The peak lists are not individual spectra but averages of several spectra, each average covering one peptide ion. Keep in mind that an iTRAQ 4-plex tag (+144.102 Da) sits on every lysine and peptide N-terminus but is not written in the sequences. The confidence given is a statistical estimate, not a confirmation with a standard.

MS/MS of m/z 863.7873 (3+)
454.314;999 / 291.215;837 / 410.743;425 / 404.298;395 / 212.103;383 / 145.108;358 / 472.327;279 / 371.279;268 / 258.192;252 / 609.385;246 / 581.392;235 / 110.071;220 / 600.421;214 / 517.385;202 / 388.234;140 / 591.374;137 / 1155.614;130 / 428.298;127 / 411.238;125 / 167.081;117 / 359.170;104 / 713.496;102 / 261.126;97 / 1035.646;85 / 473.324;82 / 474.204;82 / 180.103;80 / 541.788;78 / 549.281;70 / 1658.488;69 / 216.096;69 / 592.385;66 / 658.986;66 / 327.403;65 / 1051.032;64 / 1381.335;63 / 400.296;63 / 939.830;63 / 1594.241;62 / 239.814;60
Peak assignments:
291.215	y1+ +K
404.298	y2+ +I
517.385	y3+ +L
258.192	b1+ +I
371.279	b2+ +I
472.327	b3+ +T
609.385	b4+ +H
410.743	b6++ +PN
541.788	b8++ +FN(deam)
600.421	y4-CH4SO+
713.496	y5-CH4SO+
454.314	b3-H2O+
591.374	b4-H2O+
581.392	a4+
212.103	PN internal
261.126	IM(ox) internal
359.170	PNF internal
474.204	PNFN(deam) internal
110.071	H immonium
145.108	intact tag
411.238	b6++ iso1
473.324	b3+ iso1
592.385	b4-H2O+ iso1
Assignment: IITHPNFN(deam)GN(deam)TLDNDIM(ox)LIK - 0.45; or IITHPNFN(deam)GNTLDN(deam)DIM(ox)LIK - 0.25; or IITHPN(deam)FN(deam)GNTLDNDIM(ox)LIK - 0.05; or IITHPN(deam)FNGN(deam)TLDNDIM(ox)LIK - 0.05

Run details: Taxonomy: Arabidopsis thaliana. Acquired with HCD fragmentation.